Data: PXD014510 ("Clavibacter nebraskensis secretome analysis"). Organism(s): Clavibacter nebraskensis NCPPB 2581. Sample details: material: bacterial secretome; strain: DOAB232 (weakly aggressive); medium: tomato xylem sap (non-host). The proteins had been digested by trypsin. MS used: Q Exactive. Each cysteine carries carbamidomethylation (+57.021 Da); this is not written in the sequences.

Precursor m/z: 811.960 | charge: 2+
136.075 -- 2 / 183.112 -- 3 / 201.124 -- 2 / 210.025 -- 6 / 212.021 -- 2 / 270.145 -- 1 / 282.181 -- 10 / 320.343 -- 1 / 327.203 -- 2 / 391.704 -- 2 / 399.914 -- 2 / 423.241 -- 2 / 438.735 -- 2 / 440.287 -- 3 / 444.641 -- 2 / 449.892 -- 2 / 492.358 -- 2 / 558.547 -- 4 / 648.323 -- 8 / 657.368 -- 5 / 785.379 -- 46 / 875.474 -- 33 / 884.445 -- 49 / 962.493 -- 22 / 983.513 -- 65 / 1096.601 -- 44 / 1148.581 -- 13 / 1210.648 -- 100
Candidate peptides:
#1 VTVLNLVVHSVDAEK (confident, 99%)
Mods: none
Elemental formula: C72H123N19O23
Calculated monoisotopic mass: 1621.9039 Da
Backbone bonds with an ion: 7 of 14
Source protein: Large ribosomal subunit protein uL3 (rplC, A0AAI8ZK23)
Residues: 177-191
Protein's organism: Clavibacter nebraskensis
Order not fixed by the main ion series: V1-T2, V3-L4, S10-K15
Assignments:
136.075 -- 2 "unknown" / 183.112 -- 3 "b2-H2O" / 201.124 -- 2 "b2" / 210.025 -- 6 "unknown" / 212.021 -- 2 "unknown" / 270.145 -- 1 "unknown" / 282.181 -- 10 "b3-H2O" / 320.343 -- 1 "unknown" / 327.203 -- 2 "int. VLN" / 391.704 -- 2 "unknown" / 399.914 -- 2 "unknown" / 423.241 -- 2 "unknown" / 438.735 -- 2 "unknown" / 440.287 -- 3 "int. VLNL" / 444.641 -- 2 "unknown" / 449.892 -- 2 "unknown" / 492.358 -- 2 "unknown" / 558.547 -- 4 "unknown" / 648.323 -- 8 "y6" / 657.368 -- 5 "unknown" / 785.379 -- 46 "y7" / 875.474 -- 33 "unknown" / 884.445 -- 49 "y8" / 962.493 -- 22 "unknown" / 983.513 -- 65 "y9" / 1096.601 -- 44 "y10" / 1148.581 -- 13 "unknown" / 1210.648 -- 100 "y11"